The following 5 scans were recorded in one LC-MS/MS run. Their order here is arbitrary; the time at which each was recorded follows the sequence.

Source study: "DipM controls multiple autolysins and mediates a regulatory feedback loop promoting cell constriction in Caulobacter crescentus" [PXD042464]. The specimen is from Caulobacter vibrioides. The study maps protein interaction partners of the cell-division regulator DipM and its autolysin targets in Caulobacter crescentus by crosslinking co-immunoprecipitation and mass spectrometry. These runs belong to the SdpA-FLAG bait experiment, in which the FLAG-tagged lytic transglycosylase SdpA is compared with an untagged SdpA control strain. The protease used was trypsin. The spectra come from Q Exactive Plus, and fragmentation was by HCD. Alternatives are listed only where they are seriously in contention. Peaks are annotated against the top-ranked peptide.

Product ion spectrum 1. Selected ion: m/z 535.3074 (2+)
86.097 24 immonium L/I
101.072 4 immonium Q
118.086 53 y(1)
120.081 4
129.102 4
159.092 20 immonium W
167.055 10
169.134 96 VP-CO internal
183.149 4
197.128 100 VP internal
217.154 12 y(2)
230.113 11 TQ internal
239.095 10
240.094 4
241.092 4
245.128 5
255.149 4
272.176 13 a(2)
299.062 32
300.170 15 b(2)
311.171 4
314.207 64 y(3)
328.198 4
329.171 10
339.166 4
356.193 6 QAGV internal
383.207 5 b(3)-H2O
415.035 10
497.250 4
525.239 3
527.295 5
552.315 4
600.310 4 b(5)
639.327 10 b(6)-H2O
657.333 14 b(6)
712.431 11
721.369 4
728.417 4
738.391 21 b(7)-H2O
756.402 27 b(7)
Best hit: WLTQAGVPVV (confidence 0.99)
tR = 58.5 min

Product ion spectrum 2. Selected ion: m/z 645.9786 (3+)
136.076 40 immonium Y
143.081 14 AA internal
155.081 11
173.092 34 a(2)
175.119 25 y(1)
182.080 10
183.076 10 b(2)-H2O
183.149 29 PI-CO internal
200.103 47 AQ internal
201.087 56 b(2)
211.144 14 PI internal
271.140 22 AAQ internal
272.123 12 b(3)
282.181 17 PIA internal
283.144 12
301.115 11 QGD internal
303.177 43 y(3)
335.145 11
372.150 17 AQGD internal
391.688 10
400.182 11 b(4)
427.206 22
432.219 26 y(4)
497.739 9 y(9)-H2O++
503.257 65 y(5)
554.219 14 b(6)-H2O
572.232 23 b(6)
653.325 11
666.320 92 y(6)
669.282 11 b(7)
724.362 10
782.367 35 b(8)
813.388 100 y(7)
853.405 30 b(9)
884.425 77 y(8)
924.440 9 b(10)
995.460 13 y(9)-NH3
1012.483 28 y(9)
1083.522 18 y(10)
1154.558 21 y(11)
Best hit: AEAQGDPIAAQAFYAEGAR (confidence 0.99)
tR = 39.7 min

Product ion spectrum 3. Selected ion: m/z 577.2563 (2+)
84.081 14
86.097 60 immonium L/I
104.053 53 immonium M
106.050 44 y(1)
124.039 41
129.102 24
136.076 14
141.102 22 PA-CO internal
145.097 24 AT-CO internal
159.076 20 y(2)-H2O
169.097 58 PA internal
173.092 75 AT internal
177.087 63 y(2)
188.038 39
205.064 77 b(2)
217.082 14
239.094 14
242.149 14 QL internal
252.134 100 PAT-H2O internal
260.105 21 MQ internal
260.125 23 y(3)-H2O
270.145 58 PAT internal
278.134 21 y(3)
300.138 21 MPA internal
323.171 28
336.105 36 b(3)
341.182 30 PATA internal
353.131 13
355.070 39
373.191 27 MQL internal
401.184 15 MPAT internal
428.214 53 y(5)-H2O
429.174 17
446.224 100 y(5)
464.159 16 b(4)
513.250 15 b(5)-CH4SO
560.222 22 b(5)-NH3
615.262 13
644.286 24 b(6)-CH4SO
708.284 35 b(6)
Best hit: GM[Oxidation]MQLMPATAS (confidence 0.95)
tR = 37.4 min

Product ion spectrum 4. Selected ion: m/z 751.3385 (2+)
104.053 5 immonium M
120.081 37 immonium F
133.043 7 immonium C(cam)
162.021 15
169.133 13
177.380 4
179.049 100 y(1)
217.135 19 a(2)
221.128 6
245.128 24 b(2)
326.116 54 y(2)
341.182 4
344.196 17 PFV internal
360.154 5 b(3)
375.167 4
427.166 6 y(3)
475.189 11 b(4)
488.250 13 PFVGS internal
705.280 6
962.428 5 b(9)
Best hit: IMDDPFVGSLTFC[Carbamidomethyl] (confidence 0.99)
tR = 71.7 min

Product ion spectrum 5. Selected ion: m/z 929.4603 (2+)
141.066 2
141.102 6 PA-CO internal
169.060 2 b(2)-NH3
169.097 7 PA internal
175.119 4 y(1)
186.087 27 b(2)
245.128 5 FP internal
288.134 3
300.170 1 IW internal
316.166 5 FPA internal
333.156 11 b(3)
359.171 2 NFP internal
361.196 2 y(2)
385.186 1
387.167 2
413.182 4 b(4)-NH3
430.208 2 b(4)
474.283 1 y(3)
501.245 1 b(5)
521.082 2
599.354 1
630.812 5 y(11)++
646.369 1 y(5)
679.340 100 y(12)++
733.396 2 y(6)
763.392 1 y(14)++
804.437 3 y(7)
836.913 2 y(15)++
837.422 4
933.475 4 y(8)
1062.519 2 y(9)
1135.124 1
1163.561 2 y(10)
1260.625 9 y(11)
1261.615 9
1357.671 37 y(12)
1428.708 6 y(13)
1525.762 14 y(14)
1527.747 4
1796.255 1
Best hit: ANFPAPPTEEASTAIWR (confidence 0.99)
tR = 49.1 min